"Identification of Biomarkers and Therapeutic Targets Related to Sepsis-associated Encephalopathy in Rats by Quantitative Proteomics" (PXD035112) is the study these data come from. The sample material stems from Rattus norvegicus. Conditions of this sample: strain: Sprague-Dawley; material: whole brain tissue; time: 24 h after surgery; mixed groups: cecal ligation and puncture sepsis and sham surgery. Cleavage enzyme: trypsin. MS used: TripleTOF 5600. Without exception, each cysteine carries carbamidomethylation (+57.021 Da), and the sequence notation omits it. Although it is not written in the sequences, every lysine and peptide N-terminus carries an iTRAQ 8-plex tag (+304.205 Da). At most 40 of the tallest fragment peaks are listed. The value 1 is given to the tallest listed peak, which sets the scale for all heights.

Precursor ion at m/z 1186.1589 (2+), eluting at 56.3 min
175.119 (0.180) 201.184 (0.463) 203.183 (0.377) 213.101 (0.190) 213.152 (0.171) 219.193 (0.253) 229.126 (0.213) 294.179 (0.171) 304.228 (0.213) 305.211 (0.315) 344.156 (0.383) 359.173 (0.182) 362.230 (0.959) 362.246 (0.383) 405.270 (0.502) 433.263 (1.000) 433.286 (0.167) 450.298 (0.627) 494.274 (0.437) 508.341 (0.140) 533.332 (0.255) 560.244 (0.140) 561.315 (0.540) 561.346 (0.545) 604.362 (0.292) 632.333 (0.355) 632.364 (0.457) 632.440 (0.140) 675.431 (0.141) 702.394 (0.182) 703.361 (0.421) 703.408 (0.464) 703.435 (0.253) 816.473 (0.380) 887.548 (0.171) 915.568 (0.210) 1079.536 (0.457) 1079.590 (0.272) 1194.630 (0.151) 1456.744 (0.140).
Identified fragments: 175.119 (y1), 494.274 (y4), 1079.536 (y9), 362.230 (b1), 433.263 (b2), 632.364 (b4), 703.408 (b5), 816.473 (b6), 915.568 (b7), 229.126 (y2-17), 405.270 (a2), 533.332 (a3), 344.156 (int. TNQ), 305.211 (cleaved tag)
Interpretation: GAQAAIVVYDITNQETFAR
Match probability: 99%
Calculated mass: 2370.2486 Da | Explained intensity: 47% | Backbone bonds with an ion: 9 of 18 | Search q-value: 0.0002 | Measured neutral mass: 2370.303 Da | Stretches of unproven order: Q3-A4, V8-D10, I11-E15, T16-A18